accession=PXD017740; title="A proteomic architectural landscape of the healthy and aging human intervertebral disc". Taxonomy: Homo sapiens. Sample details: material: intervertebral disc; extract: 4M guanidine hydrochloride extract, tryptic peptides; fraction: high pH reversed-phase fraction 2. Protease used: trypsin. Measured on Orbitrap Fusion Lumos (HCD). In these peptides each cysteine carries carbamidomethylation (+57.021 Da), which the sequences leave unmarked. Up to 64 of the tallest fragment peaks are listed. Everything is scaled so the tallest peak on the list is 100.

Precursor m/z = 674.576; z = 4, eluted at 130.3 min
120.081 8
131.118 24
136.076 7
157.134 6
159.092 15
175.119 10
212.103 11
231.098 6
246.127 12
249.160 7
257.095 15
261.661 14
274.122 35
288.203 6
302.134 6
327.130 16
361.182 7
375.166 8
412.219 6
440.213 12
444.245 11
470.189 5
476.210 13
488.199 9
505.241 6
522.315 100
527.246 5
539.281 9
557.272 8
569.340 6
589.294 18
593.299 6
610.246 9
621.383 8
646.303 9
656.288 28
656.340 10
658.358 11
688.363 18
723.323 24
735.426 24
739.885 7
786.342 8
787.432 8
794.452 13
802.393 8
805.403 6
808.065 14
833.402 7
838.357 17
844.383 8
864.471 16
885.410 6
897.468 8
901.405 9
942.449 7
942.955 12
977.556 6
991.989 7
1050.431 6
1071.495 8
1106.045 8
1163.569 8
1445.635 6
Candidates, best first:
  ICPNDLVAFHDFSSDLENVPHLR: 99%
Mods: only the fixed ones | Theoretical neutral mass: 2694.2860 Da | Explained intensity: 44% | Bond coverage: 13 of 22 | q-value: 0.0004 | Source protein: Prolargin (PRELP, P51888) | Location: 331-353 | Taxon: Homo sapiens | Order not shown by the fragments: P3-N4, D5-L6, A8-F9, H10-D15, P20-H21
Explained peaks: 120.081: immonium F | 175.119: y1 | 246.127: a2 | 261.661: y4++ | 274.122: b2 | 288.203: y2 | 327.130: internal-PND | 440.213: internal-PNDL | 522.315: y4 | 539.281: internal-PNDLV | 621.383: y5 | 646.303: y22++++ | 735.426: y6 | 808.065: y21+++ | 833.402: y14++ | 864.471: y7 | 942.449: y16++ | 942.955: y16++ isotope | 977.556: y8 | 991.989: y17++ | 1106.045: y19++